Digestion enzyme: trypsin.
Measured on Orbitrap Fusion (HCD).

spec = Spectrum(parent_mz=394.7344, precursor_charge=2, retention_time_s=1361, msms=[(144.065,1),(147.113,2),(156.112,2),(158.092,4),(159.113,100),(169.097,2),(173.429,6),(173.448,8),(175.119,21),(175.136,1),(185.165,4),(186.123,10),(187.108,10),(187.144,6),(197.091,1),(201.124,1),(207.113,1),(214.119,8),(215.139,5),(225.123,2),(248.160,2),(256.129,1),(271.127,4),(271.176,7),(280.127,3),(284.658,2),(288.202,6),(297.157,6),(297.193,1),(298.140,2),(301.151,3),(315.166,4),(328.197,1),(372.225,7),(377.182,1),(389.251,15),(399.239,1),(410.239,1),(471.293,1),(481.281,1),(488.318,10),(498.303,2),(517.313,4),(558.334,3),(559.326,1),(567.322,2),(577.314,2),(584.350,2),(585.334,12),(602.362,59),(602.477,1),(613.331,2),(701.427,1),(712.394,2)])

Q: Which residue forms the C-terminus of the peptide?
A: Arginine (R)

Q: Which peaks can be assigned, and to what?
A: {"175.119": "y1 +R", "288.202": "y2 +L", "389.251": "y3 +T", "488.318": "y4 +V", "602.362": "y5 +N", "701.427": "y6 +V", "187.108": "b2 +SV", "301.151": "b3 +N", "158.092": "y1-17", "271.176": "y2-17", "372.225": "y3-17", "471.293": "y4-17", "584.350": "y5-18", "585.334": "y5-17", "169.097": "b2-18", "159.113": "a2", "186.123": "int. VN-28", "187.144": "int. TL-28", "201.124": "int. VT", "214.119": "int. VN", "215.139": "int. TL", "297.157": "int. NVT-18", "315.166": "int. NVT"}

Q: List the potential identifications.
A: SVNVTLR
Conf.: 0.99

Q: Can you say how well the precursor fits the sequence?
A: The deviation from the calculated m/z of 394.7349 is -1.2 ppm.

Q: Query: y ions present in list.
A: y1, y2, y3, y4, y5 and y6.